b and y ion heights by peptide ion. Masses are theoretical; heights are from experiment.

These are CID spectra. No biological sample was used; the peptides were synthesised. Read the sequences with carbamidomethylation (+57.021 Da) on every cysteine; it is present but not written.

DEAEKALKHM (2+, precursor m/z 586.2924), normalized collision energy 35
245.077(0.35) <b2>
287.117(0.91) <y2>
287.129(0.91) <b5++>
300.170(0.02) <y5++>
316.114(0.20) <b3>
322.648(0.04) <b6++>
364.218(0.07) <y6++>
379.190(0.03) <b7++>
415.212(0.17) <y3>
428.739(0.17) <y7++>
443.237(0.06) <b8++>
445.157(0.43) <b4>
511.767(0.66) <b9++>
528.779(0.82) <y9++>
573.251(0.21) <b5>
599.333(0.39) <y5>
644.289(0.47) <b6>
727.428(0.55) <y6>
757.373(0.82) <b7>
856.471(0.28) <y7>
885.468(1.00) <b8>
927.508(0.18) <y8>
1022.527(0.03) <b9>
1056.551(0.01) <y9>

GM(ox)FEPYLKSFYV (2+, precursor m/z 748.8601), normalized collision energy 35
281.150(0.31) <y2>
352.133(0.10) <b3>
428.218(0.02) <y3>
460.250(0.01) <y7++>
481.175(0.33) <b4>
491.739(0.01) <b8++>
508.776(0.05) <y8++>
515.250(0.03) <y4>
535.255(0.01) <b9++>
573.297(0.01) <y9++>
578.228(0.01) <b5>
608.789(0.09) <b10++>
643.345(0.31) <y5>
646.832(0.05) <y10++>
690.321(1.00) <b11++>
720.349(0.01) <y11++>
741.291(0.03) <b6>
756.429(0.05) <y6>
854.375(0.34) <b7>
919.492(0.03) <y7>
982.470(0.09) <b8>
1016.545(0.96) <y8>
1069.502(0.07) <b9>
1145.588(0.10) <y9>
1216.571(0.59) <b10>
1292.656(0.13) <y10>
1379.634(0.03) <b11>

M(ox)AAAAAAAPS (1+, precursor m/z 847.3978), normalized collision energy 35
290.117(0.01) <b3>
361.154(0.01) <b4>
432.191(0.02) <b5>
487.251(0.01) <y6>
503.228(0.05) <b6>
558.288(0.01) <y7>
574.265(0.19) <b7>
629.325(0.01) <y8>
645.302(1.00) <b8>
700.362(0.01) <y9>
742.355(0.03) <b9>

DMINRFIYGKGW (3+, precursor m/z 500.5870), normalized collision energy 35
205.097(0.01) <y1>
224.121(0.01) <y4++>
247.075(0.19) <b2>
262.119(0.01) <y2>
305.653(0.20) <y5++>
315.655(0.02) <b5++>
360.159(0.06) <b3>
362.195(0.04) <y6++>
389.189(0.17) <b6++>
390.214(0.02) <y3>
435.729(0.01) <y7++>
445.731(0.68) <b7++>
447.235(0.23) <y4>
474.202(0.01) <b4>
513.780(0.08) <y8++>
527.263(0.11) <b8++>
555.774(0.01) <b9++>
570.801(0.40) <y9++>
610.298(1.00) <y5>
619.821(0.01) <b10++>
627.343(0.98) <y10++>
630.303(0.04) <b5>
648.332(0.02) <b11++>
692.863(0.01) <y11++>
723.382(0.09) <y6>
777.371(0.25) <b6>
870.451(0.01) <y7>
890.455(0.08) <b7>
1026.552(0.01) <y8>
1053.519(0.01) <b8>
1110.540(0.01) <b9>

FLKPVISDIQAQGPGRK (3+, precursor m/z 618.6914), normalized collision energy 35
195.131(0.01) <b3++>
229.148(0.01) <y4++>
257.658(0.01) <y5++>
261.160(0.03) <b2>
293.192(0.01) <b5++>
303.214(0.01) <y2>
357.206(0.03) <y7++>
360.235(0.01) <y3>
389.255(0.02) <b3>
393.250(0.01) <b7++>
421.236(0.01) <y8++>
450.763(0.03) <b8++>
457.288(0.05) <y4>
477.778(0.13) <y9++>
486.307(0.03) <b4>
507.305(0.04) <b9++>
514.310(0.12) <y5>
535.291(0.12) <y10++>
571.334(0.07) <b10++>
578.807(0.06) <y11++>
585.376(0.06) <b5>
606.853(0.38) <b11++>
635.349(0.05) <y12++>
642.368(0.06) <y6>
670.882(0.03) <b12++>
684.883(0.06) <y13++>
698.460(0.03) <b6>
699.393(0.06) <b13++>
713.405(0.09) <y7>
733.410(1.00) <y14++>
747.919(0.05) <b14++>
776.430(0.07) <b15++>
785.492(0.04) <b7>
797.457(0.22) <y15++>
841.464(0.05) <y8>
853.999(0.03) <y16++>
854.481(0.09) <b16++>
900.519(0.08) <b8>
954.548(0.02) <y9>
1013.603(0.02) <b9>
1069.575(0.01) <y10>
1141.662(0.01) <b10>
1156.607(0.01) <y11>
1212.699(0.01) <b11>
1340.757(0.01) <b12>

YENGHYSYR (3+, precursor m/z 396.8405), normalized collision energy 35
175.119(0.02) <y1>
213.111(0.01) <y3++>
293.113(0.28) <b2>
294.642(0.07) <y4++>
301.122(0.09) <b5++>
338.182(0.03) <y2>
363.172(0.16) <y5++>
382.654(0.04) <b6++>
391.683(0.10) <y6++>
407.156(0.01) <b3>
425.214(0.09) <y3>
426.170(0.03) <b7++>
448.704(1.00) <y7++>
464.178(0.01) <b4>
513.225(0.56) <y8++>
588.278(0.16) <y4>
601.237(0.04) <b5>
725.337(0.01) <y5>
782.358(0.01) <y6>
851.332(0.01) <b7>

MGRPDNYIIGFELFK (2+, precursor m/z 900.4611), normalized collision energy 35
294.181(0.15) <y2>
345.170(0.18) <b3>
407.265(0.15) <y3>
427.245(0.01) <y7++>
442.223(0.02) <b4>
474.224(0.02) <b8++>
530.766(0.05) <b9++>
536.308(0.17) <y4>
557.250(0.74) <b5>
559.277(0.05) <b10++>
565.318(0.01) <y9++>
622.340(0.04) <y10++>
632.811(0.18) <b11++>
671.293(0.11) <b6>
683.376(0.18) <y5>
697.332(0.52) <b12++>
728.380(0.05) <y12++>
740.398(0.64) <y6>
753.874(0.16) <b13++>
806.430(0.06) <y13++>
827.408(0.12) <b14++>
834.356(0.16) <b7>
853.482(0.45) <y7>
947.440(0.60) <b8>
966.566(0.12) <y8>
1060.524(1.00) <b9>
1117.546(0.21) <b10>
1129.629(0.09) <y9>
1243.672(0.62) <y10>
1264.614(0.29) <b11>
1358.699(0.04) <y11>
1393.657(0.47) <b12>
1455.752(0.25) <y12>
1506.741(0.59) <b13>
1653.809(0.25) <b14>
1668.874(0.01) <y14>

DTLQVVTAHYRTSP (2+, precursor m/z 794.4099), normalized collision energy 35
304.150(0.01) <y3>
330.166(0.03) <b3>
416.209(0.01) <y7++>
458.225(0.09) <b4>
460.251(0.12) <y4>
466.733(0.01) <y8++>
483.256(0.01) <b9++>
516.267(0.02) <y9++>
557.293(0.18) <b5>
565.801(0.04) <y10++>
623.315(0.31) <y5>
629.831(0.10) <y11++>
642.838(0.16) <b11++>
656.361(0.09) <b6>
686.373(0.12) <y12++>
693.362(0.29) <b12++>
736.878(1.00) <b13++>
736.896(1.00) <y13++>
757.409(0.05) <b7>
760.374(0.48) <y6>
828.446(0.05) <b8>
831.411(0.34) <y7>
932.458(0.78) <y8>
965.505(0.18) <b9>
1031.527(0.69) <y9>
1128.568(0.12) <b10>
1130.595(0.30) <y10>
1258.654(0.06) <y11>
1284.670(0.03) <b11>
1371.738(0.01) <y12>
1385.717(0.01) <b12>
1472.749(0.01) <b13>
1472.786(0.01) <y13>

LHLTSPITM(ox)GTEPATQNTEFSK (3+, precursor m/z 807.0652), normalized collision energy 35
234.145(0.01) <y2>
251.150(0.03) <b2>
306.155(0.01) <y5++>
325.187(0.01) <b6++>
363.177(0.01) <y6++>
364.234(0.04) <b3>
381.213(0.07) <y3>
427.206(0.01) <y7++>
465.282(0.03) <b4>
477.730(0.04) <y8++>
505.771(0.02) <b9++>
510.256(0.05) <y4>
534.281(0.05) <b10++>
561.775(0.65) <y10++>
584.805(0.11) <b11++>
611.304(0.05) <y5>
626.296(0.11) <y11++>
649.326(0.73) <b12++>
649.367(0.73) <b6>
676.820(0.02) <y12++>
697.853(0.04) <b13++>
725.346(0.14) <y6>
733.371(0.14) <b14++>
762.451(0.11) <b7>
783.895(0.07) <b15++>
829.372(0.06) <y15++>
847.925(0.10) <b16++>
853.405(0.10) <y7>
863.499(0.05) <b8>
885.914(0.01) <y16++>
934.441(0.09) <y17++>
954.453(0.16) <y8>
955.470(0.12) <b18++>
977.957(0.02) <y18++>
1010.534(0.10) <b9>
1019.991(0.12) <b19++>
1025.490(0.04) <y9>
1028.481(0.02) <y19++>
1067.555(0.03) <b10>
1085.023(0.09) <y20++>
1122.543(1.00) <y10>
1168.603(0.05) <b11>
1251.585(0.08) <y11>
1297.646(0.35) <b12>
1352.633(0.01) <y12>
1394.698(0.01) <b13>
1409.654(0.03) <y13>
1465.736(0.01) <b14>
1556.690(0.01) <y14>
1694.842(0.01) <b16>

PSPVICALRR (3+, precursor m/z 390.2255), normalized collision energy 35
166.114(0.01) <y2++>
175.119(0.01) <y1>
185.092(0.08) <b2>
258.174(0.01) <y4++>
282.145(0.01) <b3>
331.220(0.01) <y2>
338.190(0.01) <y5++>
381.213(0.02) <b4>
394.732(0.01) <y6++>
444.266(0.02) <y7++>
444.304(0.02) <y3>
492.792(1.00) <y8++>
515.341(0.01) <y4>
536.308(0.17) <y9++>
654.328(0.01) <b6>
675.372(0.01) <y5>
725.365(0.01) <b7>
788.456(0.01) <y6>
887.524(0.01) <y7>

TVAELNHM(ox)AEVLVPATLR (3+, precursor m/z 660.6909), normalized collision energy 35
195.129(0.01) <y3++>
201.123(0.01) <b2>
272.160(0.01) <b3>
279.174(0.04) <y5++>
288.203(0.01) <y2>
328.708(0.02) <y6++>
383.198(0.01) <b7++>
385.250(0.01) <y7++>
389.251(0.02) <y3>
401.203(0.01) <b4>
456.716(0.02) <b8++>
460.288(0.02) <y4>
492.234(0.02) <b9++>
499.306(0.01) <y9++>
514.287(0.02) <b5>
534.824(0.01) <y10++>
556.756(0.11) <b10++>
557.341(1.00) <y5>
606.290(0.57) <b11++>
608.342(0.02) <y11++>
628.330(0.02) <b6>
656.409(0.08) <y6>
676.871(0.01) <y12++>
733.893(0.01) <y13++>
760.893(0.07) <b14++>
765.389(0.01) <b7>
769.493(0.13) <y7>
790.435(0.01) <y14++>
868.561(0.04) <y8>
890.475(0.08) <y16++>
903.477(0.02) <b17++>
912.424(0.01) <b8>
940.009(0.01) <y17++>
983.461(0.01) <b9>
997.604(0.01) <y9>
1068.641(0.01) <y10>
1112.504(0.03) <b10>
1211.573(0.04) <b11>
1215.677(0.01) <y11>
1324.657(0.01) <b12>
1423.725(0.02) <b13>

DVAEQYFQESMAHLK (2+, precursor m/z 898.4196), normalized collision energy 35
260.197(0.02) <y2>
286.140(0.04) <b3>
397.256(0.14) <y3>
408.208(0.01) <y7++>
415.182(0.08) <b4>
468.293(0.14) <y4>
472.237(0.01) <y8++>
543.241(0.06) <b5>
545.771(0.02) <y9++>
599.333(0.13) <y5>
627.303(0.03) <y10++>
686.365(0.41) <y6>
691.332(0.13) <y11++>
706.304(0.20) <b6>
755.853(0.14) <y12++>
768.825(0.02) <b13++>
791.372(0.60) <y13++>
815.408(0.40) <y7>
825.367(0.04) <b14++>
840.906(0.18) <y14++>
853.373(0.14) <b7>
943.467(0.43) <y8>
981.431(0.06) <b8>
1090.535(1.00) <y9>
1110.474(0.11) <b9>
1197.506(0.05) <b10>
1253.598(0.72) <y10>
1328.546(0.02) <b11>
1381.657(0.26) <y11>
1399.583(0.05) <b12>
1510.699(0.07) <y12>
1536.642(0.12) <b13>
1581.737(0.04) <y13>
1649.726(0.11) <b14>

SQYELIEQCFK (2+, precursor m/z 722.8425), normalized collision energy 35
216.098(0.08) <b2>
294.181(0.06) <y2>
356.160(0.01) <y5++>
379.161(0.11) <b3>
454.212(0.29) <y3>
469.244(0.01) <y7++>
508.204(0.15) <b4>
582.270(0.42) <y4>
615.297(0.18) <y9++>
621.288(0.32) <b5>
679.326(0.05) <y10++>
711.313(1.00) <y5>
734.372(0.25) <b6>
824.397(0.63) <y6>
863.415(0.25) <b7>
937.481(0.44) <y7>
991.473(0.16) <b8>
1066.524(0.31) <y8>
1151.504(0.08) <b9>
1229.587(0.53) <y9>
1298.572(0.16) <b10>